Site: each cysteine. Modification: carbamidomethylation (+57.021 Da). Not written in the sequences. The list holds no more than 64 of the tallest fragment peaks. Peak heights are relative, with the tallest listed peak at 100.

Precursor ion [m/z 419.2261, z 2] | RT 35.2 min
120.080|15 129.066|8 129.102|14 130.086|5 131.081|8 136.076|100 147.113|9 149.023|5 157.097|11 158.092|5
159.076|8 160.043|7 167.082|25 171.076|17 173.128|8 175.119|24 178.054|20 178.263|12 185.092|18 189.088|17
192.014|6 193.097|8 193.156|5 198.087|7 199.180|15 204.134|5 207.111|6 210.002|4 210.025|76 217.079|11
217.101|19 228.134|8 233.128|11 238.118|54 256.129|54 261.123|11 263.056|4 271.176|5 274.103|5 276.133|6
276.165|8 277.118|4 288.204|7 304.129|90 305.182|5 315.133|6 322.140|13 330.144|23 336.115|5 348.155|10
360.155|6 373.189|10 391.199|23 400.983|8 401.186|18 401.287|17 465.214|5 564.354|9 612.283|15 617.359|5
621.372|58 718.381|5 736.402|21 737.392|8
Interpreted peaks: y1 +R = 175.119, y2 +L = 288.204, y3 +L = 401.287, y4 +Y = 564.354, y5 +G = 621.372, y6 +D = 736.402, b2 +TD = 217.079, b3 +G = 274.103, y1-NH3 = 158.092, y2-NH3 = 271.176, y6-H2O = 718.381, a2 = 189.088, immonium Y = 136.076
First choice: TDGYLLR 99%
Mods: none; Precursor error: -1.9 ppm; Matched intensity: 28%; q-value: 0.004; Measured neutral mass: 836.438 Da; Cleavage: one end was not made by the enzyme

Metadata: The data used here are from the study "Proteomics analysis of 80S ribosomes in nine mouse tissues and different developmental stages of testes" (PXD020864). Species sampled: Mus musculus. The sample: material: testis; time: adult; extract: 80S ribosome (monosome) proteins. The protein sample was treated with trypsin for digestion. Fragmentation by HCD; spectra measured on Orbitrap Fusion Lumos.